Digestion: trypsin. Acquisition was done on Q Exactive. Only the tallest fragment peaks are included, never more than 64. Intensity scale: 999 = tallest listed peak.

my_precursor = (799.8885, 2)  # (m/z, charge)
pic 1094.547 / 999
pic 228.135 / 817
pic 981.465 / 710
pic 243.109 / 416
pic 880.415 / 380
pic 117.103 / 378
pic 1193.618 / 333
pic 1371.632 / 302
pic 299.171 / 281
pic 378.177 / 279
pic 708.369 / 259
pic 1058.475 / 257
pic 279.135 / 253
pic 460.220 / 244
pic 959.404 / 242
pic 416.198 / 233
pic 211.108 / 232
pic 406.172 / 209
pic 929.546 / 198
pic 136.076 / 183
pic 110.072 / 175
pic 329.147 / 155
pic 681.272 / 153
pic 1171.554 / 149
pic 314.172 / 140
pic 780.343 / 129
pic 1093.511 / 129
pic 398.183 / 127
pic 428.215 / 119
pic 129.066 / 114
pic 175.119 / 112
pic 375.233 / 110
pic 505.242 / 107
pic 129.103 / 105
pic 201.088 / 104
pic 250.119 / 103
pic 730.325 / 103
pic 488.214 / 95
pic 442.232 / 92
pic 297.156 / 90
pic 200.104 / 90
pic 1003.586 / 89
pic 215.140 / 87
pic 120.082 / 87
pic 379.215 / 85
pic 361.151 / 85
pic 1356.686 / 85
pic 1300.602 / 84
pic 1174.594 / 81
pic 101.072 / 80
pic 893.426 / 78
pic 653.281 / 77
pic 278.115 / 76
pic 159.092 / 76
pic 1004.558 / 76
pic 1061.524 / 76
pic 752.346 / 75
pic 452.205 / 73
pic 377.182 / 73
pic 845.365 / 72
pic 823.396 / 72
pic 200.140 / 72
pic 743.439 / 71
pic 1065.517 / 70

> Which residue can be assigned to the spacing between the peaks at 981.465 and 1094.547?
The residue mass of leucine or isoleucine (L/I) is 113.084, which matches the gap of 113.082.

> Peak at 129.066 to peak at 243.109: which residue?
Between the peaks lies a gap of 114.043, matching asparagine (N), for which the residue mass is 114.043.

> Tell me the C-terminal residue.
Arginine (R)

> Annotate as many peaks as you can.
y1 +R (175.12), y3 +FG (379.22), y6 +VTE (708.37), y7 +D (823.40), y8 +G (880.42), y9 +T (981.47), y10 +I (1094.55), y11 +V (1193.62), y12 +Y (1356.69), b2 +GA (129.07), b3 +N (243.11), b4 +Y (406.17), b5 +V (505.24), b5-NH3 (488.21), a2 (101.07), a4 (378.18), int NYV (377.18), imm F (120.08), imm Y (136.08)

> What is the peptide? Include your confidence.
GANYVITGDVTEFGR (prob. 90%)

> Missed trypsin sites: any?
Zero.

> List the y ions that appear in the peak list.
y1, y3, y6, y7, y8, y9, y10, y11 and y12.